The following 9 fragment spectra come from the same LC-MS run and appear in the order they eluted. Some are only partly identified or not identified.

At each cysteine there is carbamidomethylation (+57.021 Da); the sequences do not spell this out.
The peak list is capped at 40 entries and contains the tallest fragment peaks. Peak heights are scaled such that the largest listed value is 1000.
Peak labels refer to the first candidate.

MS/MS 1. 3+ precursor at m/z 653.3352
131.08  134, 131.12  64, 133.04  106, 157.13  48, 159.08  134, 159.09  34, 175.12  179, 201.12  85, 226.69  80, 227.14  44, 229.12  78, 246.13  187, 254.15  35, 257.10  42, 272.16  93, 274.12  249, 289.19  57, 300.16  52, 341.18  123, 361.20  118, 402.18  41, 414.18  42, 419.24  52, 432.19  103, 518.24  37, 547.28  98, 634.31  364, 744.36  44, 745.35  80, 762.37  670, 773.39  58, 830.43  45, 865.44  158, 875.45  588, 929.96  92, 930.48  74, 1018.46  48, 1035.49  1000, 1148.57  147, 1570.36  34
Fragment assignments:
175.12 → y1
865.44 → y14^2
1148.57 → y9-NH3
272.16 → a3
929.96 → y15^2
201.12 → a2
229.12 → b2
773.39 → y12^2
419.24 → y3
300.16 → b3
Possible identities:
1. VEALTKEELEFEVPFR, carrying a sodium ion in place of a proton (+21.982 Da) at an undetermined site, probability 40%
2. another sequence or form, probability 60%

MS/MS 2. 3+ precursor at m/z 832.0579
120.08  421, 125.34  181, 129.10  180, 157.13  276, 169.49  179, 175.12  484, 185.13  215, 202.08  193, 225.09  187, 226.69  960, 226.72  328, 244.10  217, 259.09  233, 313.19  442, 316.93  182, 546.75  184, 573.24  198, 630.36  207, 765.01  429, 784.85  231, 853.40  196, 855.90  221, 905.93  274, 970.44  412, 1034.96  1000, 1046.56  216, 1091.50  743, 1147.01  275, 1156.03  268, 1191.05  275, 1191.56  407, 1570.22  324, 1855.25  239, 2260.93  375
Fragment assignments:
1034.96 → y17^2
1091.50 → y18^2
175.12 → y1
313.19 → b3
970.44 → y16^2
157.13 → a2
1147.01 → y19-NH3^2
1191.05 → y20^2
259.09 → int(EE)
784.85 → y13^2
185.13 → b2
630.36 → y5
Possible identities:
1. IAQLEEELEEEQGNTELINDR with a sodium ion in place of a proton (+21.982 Da) (unlocalised), probability 40%
2. another sequence or form, probability 60%

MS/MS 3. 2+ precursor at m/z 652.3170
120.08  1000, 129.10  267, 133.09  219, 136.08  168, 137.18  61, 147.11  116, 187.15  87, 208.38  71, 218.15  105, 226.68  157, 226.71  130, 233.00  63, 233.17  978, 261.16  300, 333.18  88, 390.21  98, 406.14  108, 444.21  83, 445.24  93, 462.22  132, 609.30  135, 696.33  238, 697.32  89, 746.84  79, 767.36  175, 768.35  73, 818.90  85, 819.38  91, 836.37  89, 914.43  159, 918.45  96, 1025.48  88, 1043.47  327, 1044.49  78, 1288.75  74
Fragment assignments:
120.08 → F immonium
233.17 → a2
1043.47 → y9
261.16 → b2
129.10 → y1-H2O
696.33 → y6
767.36 → y7
914.43 → y8
609.30 → y5
462.22 → y4
147.11 → y1
218.15 → y2
390.21 → b3
333.18 → y3
1025.48 → y9-H2O
444.21 → y4-H2O
Possible identities:
1. FIEFASFEDAK, probability 99%
Chemical formula: C62H86N12O19
Cleavages seen: 9 of 10
Protein: Nucleolin (NCL, P19338)
Peptide ends: one end was not made by the enzyme
Residues the ladder does not order: F1-I2

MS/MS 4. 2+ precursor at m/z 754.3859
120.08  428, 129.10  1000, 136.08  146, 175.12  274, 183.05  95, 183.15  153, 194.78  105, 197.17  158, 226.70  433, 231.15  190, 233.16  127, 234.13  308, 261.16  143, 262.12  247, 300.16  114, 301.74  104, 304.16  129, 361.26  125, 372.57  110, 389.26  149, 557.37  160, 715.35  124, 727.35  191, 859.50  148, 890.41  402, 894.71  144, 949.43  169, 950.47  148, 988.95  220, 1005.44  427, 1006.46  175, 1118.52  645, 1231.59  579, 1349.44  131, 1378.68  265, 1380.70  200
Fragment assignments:
1118.52 → y8
1231.59 → y9
120.08 → F immonium
1005.44 → y7
890.41 → y6
175.12 → y1
1378.68 → y10
727.35 → y5
389.26 → b3
136.08 → Y immonium
304.16 → y2
361.26 → a3
Possible identities:
1. KFILDYFFEER isolated at M+1, probability 99%
Chemical formula: C74H103N15O19
Cleavages seen: 8 of 10
Protein: Copine-8 (CPNE8, Q86YQ8)
Residues the ladder does not order: F7-E9

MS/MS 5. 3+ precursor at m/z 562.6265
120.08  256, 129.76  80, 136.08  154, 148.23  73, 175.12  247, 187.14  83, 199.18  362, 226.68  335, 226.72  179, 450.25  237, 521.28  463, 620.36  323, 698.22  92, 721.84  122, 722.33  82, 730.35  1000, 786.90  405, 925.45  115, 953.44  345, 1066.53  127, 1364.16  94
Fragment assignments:
730.35 → y12^2
521.28 → y4
786.90 → y13^2
199.18 → a2
953.44 → b8
620.36 → y5
120.08 → F immonium
175.12 → y1
450.25 → y3
1066.53 → b9
721.84 → y12-NH3^2
Possible identities:
1. LLNNAFEELVAFQR and a sodium ion in place of a proton (+21.982 Da), position not fixed by the fragments, probability 90%
Protein: DNA replication licensing factor MCM3 (MCM3, P25205)

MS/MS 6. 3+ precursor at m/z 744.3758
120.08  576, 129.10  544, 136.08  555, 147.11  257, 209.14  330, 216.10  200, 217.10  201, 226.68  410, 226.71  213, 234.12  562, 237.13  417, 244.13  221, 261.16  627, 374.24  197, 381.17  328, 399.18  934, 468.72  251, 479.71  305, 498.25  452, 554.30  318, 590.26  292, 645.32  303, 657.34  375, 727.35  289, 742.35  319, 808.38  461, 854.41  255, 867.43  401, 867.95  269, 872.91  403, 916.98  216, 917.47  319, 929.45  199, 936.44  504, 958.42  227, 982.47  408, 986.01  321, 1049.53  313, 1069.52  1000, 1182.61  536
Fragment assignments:
1069.52 → y10
399.18 → b3
261.16 → y2
120.08 → F immonium
234.12 → a2
136.08 → Y immonium
129.10 → y1-H2O
1182.61 → y11
936.44 → b7
808.38 → b6
498.25 → b4
237.13 → int(HV)
982.47 → y9
872.91 → b15^2
867.43 → y15^2
657.34 → y17^3
209.14 → int(HV-CO)
381.17 → b3-H2O
1049.53 → b8
645.32 → b5
147.11 → y1
854.41 → y7
468.72 → b7^2
244.13 → y2-NH3
916.98 → y16^2
216.10 → int(SGA)
929.45 → b16^2
374.24 → y3
Possible identities:
1. NFHVFYQLLSGASEELLNK + a sodium ion in place of a proton (+21.982 Da) (site open), probability 90%
Protein: Unconventional myosin-Ib (MYO1B, O43795)

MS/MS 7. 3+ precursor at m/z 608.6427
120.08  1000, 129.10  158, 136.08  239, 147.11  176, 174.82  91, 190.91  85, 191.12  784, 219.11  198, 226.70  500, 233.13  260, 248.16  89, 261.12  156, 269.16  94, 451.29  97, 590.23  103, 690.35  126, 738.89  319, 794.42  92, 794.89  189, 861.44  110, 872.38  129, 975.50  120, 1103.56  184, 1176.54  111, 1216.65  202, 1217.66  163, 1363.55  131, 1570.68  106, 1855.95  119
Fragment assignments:
120.08 → F immonium
191.12 → a2
738.89 → y12^2
233.13 → int(PY-CO)
136.08 → Y immonium
1216.65 → y10
219.11 → b2
794.89 → y13-NH3^2
1103.56 → y9
147.11 → y1
129.10 → y1-H2O
261.12 → int(PY)
690.35 → y11^2
861.44 → y7
248.16 → y2
Possible identities:
1. AFEPYLEILEVYSTK, carrying a sodium ion in place of a proton (+21.982 Da) at an undetermined site, probability 90%
Protein: Sphingosine-1-phosphate lyase 1 (SGPL1, O95470)

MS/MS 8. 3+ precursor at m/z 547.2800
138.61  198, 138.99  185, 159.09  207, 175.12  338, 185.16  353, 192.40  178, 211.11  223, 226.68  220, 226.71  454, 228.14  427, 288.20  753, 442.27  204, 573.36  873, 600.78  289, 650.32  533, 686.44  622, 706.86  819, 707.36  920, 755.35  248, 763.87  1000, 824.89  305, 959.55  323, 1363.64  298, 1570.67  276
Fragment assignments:
707.36 → y12^2 M+1
706.86 → y12^2
288.20 → y2
650.32 → y11^2
228.14 → b2
175.12 → y1
600.78 → y10^2
211.11 → b2-NH3
Possible identities:
1. LNLVEAFVEDAELR with a sodium ion in place of a proton (+21.982 Da) (unlocalised), probability 40%
2. another sequence or form, probability 60%

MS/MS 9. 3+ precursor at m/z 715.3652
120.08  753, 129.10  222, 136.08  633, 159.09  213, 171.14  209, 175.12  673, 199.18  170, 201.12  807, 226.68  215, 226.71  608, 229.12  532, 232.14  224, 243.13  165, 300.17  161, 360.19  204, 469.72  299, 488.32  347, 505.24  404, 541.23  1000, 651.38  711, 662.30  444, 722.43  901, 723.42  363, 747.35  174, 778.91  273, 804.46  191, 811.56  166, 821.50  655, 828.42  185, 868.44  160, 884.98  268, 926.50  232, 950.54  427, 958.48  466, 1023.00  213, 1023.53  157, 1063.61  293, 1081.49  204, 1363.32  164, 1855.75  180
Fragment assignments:
722.43 → y6
201.12 → a2
651.38 → y5
175.12 → y1
821.50 → y7
136.08 → Y immonium
229.12 → b2
958.48 → y16^2
950.54 → y8
488.32 → y4
1063.61 → y9
884.98 → y15^2
926.50 → y16-CH4SO^2
1023.00 → y17^2
1081.49 → b9
804.46 → y7-NH3
828.42 → y14^2
243.13 → int(IE)
Possible identities:
1. VEM[+15.9949]LDNLLDIEVAYSLLR and a sodium ion in place of a proton (+21.982 Da), position not fixed by the fragments, probability 90%
Protein: Poly [ADP-ribose] polymerase 1 (PARP1, P09874)

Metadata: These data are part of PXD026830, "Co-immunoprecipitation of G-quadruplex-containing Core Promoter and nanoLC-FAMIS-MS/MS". Sample from Homo sapiens. Experimental condition: strain: HEK293T; material: nuclear extract; extract: pull-down with biotinylated G4-containing core promoter DNA; treatment: TMPyP4; dose: 20 µM. Peptides were produced with trypsin as the protease. The mass spectrometer used was Orbitrap Exploris 480, with HCD as the fragmentation method.